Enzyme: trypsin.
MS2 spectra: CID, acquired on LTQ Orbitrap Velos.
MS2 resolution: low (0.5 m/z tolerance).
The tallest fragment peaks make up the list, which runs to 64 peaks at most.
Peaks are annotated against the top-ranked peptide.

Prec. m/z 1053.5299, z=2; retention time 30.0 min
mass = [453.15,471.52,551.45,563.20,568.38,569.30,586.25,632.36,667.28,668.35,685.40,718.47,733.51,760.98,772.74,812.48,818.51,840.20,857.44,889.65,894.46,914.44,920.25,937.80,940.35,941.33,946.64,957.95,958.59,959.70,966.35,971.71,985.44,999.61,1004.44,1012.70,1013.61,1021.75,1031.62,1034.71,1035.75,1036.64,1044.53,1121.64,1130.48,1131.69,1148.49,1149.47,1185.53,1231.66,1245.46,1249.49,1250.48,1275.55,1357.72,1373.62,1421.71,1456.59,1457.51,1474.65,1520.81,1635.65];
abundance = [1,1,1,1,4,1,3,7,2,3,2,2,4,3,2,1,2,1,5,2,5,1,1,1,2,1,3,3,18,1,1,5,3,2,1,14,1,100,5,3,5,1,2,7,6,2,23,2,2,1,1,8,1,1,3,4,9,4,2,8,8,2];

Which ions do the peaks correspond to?
y5 (632.36) | y6 +T (733.51) | y8 +PQ (958.59) | y9 +Y (1121.64) | y10 +K (1249.49) | y12 +GD (1421.71) | y13 +V (1520.81) | y13^2 (760.98) | y14 +D (1635.65) | y16^2 +AA (889.65) | y17^2 +N (946.64) | b6 (586.25) | b7 +V (685.40) | b9 +GD (857.44) | b10 +K (985.44) | b11 +Y (1148.49) | b13 +PQ (1373.62) | b14 +T (1474.65) | y8-H2O (940.35) | b6-H2O (568.38) | b7-H2O (667.28) | b7-NH3 (668.35) | b11-H2O (1130.48) | b14-H2O (1456.59) | y8-H2O 13C (941.33) | y8 13C (959.70) | b11 13C (1149.47) | y10 13C (1250.48) | b14-H2O 13C (1457.51)

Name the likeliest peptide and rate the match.
TLNAADVGDKYPQTPM(+15.99)QIK 99%

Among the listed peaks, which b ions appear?
b6, b7, b9, b10, b11, b13 and b14.

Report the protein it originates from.
Crh-like protein (HYQ45_010289, A0A8I3APJ3), residues 183 to 201.

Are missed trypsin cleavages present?
The peptide has 1, after K10.